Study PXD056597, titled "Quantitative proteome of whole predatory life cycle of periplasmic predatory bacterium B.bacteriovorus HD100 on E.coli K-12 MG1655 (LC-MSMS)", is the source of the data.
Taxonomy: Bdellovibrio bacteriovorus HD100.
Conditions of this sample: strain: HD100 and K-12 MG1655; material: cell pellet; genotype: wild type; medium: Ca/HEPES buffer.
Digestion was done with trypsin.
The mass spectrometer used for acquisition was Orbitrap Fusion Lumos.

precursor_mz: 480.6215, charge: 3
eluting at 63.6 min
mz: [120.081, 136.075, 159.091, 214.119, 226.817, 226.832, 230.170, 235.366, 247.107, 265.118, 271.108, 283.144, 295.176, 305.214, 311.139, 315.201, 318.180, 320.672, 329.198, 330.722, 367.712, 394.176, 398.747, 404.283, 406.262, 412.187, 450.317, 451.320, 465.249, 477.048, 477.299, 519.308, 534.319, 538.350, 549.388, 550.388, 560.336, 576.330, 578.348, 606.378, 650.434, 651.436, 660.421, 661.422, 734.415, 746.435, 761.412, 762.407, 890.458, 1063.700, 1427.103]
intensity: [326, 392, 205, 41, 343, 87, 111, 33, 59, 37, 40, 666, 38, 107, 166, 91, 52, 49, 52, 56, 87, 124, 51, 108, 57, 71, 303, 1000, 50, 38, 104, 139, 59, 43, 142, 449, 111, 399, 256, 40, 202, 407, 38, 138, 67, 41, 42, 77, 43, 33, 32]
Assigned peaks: 451.320 y1, 550.388 y2, 404.283 b1, 519.308 b2, 576.330 b3, 762.407 b4, 890.458 b5, 661.422 y3-17, 734.415 a4, 159.091 imm. W, 305.214 whole tag
Proposed peptides: {"[TMTpro]-VDGWQVK[TMTpro]": 0.99}
Elemental formula: C54[13C]14H108N12[15N]4O17
Calculated mass: 1438.8429 Da
Precursor mass error: -0.2 ppm
Explained intensity: 35%
Bond coverage: 6 of 6
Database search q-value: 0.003
Source protein: Ribosomal RNA small subunit methyltransferase H (rsmH, P62469)